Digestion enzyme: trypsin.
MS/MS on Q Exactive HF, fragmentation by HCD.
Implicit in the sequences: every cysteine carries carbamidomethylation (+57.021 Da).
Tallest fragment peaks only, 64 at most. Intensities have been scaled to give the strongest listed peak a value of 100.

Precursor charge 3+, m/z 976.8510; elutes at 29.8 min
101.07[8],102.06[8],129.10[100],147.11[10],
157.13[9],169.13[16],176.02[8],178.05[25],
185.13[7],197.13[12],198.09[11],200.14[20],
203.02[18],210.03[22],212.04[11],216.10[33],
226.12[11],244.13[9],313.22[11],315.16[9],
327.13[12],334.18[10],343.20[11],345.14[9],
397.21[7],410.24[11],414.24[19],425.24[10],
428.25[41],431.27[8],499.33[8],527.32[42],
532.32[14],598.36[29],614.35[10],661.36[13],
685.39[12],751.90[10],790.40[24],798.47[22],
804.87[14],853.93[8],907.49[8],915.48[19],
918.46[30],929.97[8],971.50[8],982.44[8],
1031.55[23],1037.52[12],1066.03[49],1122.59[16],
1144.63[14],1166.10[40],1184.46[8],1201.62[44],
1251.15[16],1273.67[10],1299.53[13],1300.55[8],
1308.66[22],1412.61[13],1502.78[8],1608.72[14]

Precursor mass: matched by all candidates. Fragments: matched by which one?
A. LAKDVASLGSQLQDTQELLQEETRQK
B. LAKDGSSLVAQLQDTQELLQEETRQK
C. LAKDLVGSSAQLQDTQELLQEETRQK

(A)
Ion types: b and y; matched: 27 for A, 17 for B and 17 for C.

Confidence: 99%
Fragment annotation: 129.10 y1-H2O, 1066.03 y18++, 1201.62 y21++, 527.32 b5, 428.25 b4, 1166.10 y20++, 918.46 y7, 598.36 b6, 790.40 y6, 1031.55 y8, 798.47 b8, 1308.66 y23++, 200.14 int AK, 414.24 int AKDV, 1122.59 y19++, 1251.15 y22++, 532.32 y4, 1144.63 y9, 661.36 y5, 685.39 b7, 1037.52 y17++, 313.22 b3, 410.24 b4-H2O, 343.20 b7++, 147.11 y1, 751.90 y12++, 1273.67 y10, 244.13 int KD, 157.13 a2, 315.16 int AKD, 929.97 y15++, 102.06 imm(E), 101.07 imm(Q), 1502.78 y12, 431.27 y3, 185.13 b2
Likely interfering peptide: NTEPVLDSDGSYFMYSK (2+), giving 216.10 b2, 345.14 b3, 397.21 y3, 982.44 y8, 1299.53 y11, 1412.61 y12, 1608.72 y14